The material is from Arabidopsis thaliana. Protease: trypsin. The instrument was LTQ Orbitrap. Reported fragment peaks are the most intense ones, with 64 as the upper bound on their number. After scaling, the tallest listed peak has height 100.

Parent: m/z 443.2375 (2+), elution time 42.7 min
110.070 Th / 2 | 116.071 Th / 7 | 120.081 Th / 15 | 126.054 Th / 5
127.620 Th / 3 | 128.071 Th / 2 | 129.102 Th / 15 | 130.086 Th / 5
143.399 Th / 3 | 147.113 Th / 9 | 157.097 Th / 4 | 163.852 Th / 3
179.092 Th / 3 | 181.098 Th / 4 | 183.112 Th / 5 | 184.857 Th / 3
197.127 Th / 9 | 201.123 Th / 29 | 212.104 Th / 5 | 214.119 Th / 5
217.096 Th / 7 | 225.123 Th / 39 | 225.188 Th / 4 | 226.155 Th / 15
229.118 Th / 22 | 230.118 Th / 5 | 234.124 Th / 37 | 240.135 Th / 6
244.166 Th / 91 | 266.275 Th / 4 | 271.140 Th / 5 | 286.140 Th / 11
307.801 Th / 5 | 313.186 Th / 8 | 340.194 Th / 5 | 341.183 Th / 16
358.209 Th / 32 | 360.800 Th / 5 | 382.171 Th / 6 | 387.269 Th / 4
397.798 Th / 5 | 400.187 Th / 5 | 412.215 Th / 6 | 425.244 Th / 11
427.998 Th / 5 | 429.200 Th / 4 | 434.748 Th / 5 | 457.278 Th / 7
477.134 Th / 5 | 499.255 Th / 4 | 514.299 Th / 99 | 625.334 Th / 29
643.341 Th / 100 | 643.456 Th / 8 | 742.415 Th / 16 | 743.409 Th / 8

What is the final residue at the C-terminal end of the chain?
Lysine (K)

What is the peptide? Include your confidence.
(ac)-TVEGVNPK
Estimated confidence: 99%

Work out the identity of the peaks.
147.113,y(1)
244.166,y(2)
358.209,y(3)
457.278,y(4)
514.299,y(5)
643.341,y(6)
742.415,y(7)
429.200,b(4)
129.102,y(1)-H2O
130.086,y(1)-NH3
226.155,y(2)-H2O
341.183,y(3)-NH3
625.334,y(6)-H2O
225.123,b(2)-H2O
116.071,a(1)
157.097,internal-GV
201.123,internal-VE-CO
212.104,internal-NP
214.119,internal-VN
229.118,internal-VE
271.140,internal-GVN
286.140,internal-VEG

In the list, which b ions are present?
b4.